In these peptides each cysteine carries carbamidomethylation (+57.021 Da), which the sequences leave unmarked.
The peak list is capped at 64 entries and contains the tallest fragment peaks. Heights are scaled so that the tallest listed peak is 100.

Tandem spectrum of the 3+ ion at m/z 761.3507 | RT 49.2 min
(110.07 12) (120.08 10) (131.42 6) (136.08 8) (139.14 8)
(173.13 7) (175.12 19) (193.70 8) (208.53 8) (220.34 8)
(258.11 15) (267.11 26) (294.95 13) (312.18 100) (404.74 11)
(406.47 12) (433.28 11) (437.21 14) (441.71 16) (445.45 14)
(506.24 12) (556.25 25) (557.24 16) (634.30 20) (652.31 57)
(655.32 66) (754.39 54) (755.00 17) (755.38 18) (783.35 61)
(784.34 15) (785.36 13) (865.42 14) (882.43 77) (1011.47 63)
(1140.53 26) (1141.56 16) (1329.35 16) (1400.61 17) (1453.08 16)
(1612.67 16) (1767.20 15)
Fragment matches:
175.12  y1+ +R
312.18  y2+ +H
556.25  y4+ +ED
655.32  y5+ +V
754.39  y6+ +V
1140.53  y9+ +EEQ
1400.61  y11+ +EM
267.11  b2+ +HE
437.21  b4+ +AV
652.31  b6+ +SQ
783.35  b7+ +M
882.43  b8+ +V
441.71  b8++
1011.47  b9+ +E
506.24  b9++
865.42  y7-NH3+
634.30  b6-H2O+
258.11  internal-EQ
110.07  immonium H
Likeliest peptide: HEAVSQMVEMEEQVVEDHR
Assignment confidence: 99%
PTMs: none
Molecular formula: C93H148N28O35S2
Mass error: +8.7 ppm
Source protein: Kinesin-like protein KIF2A (KIF2A, O00139)
Location: 611-629
Taxon: Homo sapiens
Order taken from the database: H1-E2, A3-V4, S5-Q6, E11-Q13, E16-D17

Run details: The sample material stems from Homo sapiens. MS2 fragmentation method: HCD.